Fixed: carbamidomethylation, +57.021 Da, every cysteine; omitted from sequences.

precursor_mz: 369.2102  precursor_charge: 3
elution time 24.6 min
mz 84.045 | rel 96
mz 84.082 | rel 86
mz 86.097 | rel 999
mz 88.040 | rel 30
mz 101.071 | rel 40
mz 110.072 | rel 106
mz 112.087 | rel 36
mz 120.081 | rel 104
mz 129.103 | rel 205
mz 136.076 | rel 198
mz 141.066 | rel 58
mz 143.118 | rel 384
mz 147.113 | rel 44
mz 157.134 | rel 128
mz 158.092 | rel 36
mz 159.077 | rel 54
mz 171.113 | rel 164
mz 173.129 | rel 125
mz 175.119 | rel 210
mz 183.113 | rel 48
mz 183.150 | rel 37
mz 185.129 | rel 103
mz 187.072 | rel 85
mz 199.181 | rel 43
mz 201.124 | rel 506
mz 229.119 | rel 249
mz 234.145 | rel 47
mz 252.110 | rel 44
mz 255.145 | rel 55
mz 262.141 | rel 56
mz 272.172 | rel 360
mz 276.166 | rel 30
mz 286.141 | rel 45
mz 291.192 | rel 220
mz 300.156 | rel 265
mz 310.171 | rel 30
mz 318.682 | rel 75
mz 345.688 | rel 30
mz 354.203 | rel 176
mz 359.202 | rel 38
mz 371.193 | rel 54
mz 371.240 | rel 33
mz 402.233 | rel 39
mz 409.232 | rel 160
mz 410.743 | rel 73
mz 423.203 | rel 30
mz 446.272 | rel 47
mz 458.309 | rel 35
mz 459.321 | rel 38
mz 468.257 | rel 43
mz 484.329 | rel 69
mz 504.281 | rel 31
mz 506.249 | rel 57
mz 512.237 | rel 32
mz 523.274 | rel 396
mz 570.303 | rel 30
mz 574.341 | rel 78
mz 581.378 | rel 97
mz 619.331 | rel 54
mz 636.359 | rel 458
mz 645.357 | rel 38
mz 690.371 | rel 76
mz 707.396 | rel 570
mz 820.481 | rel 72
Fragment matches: y1 +R = 175.119, y2 +P = 272.172, y3 +H = 409.232, y4 +N = 523.274, y4++ = 262.141, y5 +L = 636.359, y5++ = 318.682, y6 +A = 707.396, y6++ = 354.203, y7 +L = 820.481, y7++ = 410.743, y8++ +D = 468.257, b2 +VA = 171.113, b3 +D = 286.141, y1-NH3 = 158.092, y2-NH3 = 255.145, y4-NH3 = 506.249, y5-NH3 = 619.331, y5-NH3++ = 310.171, y6-NH3 = 690.371, y6-NH3++ = 345.688, y7-NH3++ = 402.233, a2 = 143.118, int. LA-CO = 157.134, int. AD-CO = 159.077, int. LA = 185.129, int. AD = 187.072, int. DL-CO = 201.124, int. DL = 229.119, int. NH = 252.110, int. ADL = 300.156, int. ADLA = 371.193, imm L/I = 86.097, imm D = 88.040, imm H = 110.072, imm R-NH3 = 112.087
Possible sequences:
#1 VADLALNHPR (very high)
Modified residues: none
Elemental formula: C48H80N16O14
Monoisotopic mass: 1104.6040 Da
Precursor mass error: +4.3 ppm
Intensity explained: 76%

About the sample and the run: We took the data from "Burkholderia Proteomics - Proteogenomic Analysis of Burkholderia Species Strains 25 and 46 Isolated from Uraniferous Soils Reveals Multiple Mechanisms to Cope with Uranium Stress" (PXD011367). The sample is from Burkholderia sp. H5.7(2011). Conditions of this sample: strain: SRS-46; genome: SAMN08567954; material: cells; treatment: untreated (no uranium); dose: 0 µM uranium; time: 1 day; medium: 4 M medium with 0.04% yeast extract. Digestion: trypsin. The instrument in this experiment was Q Exactive.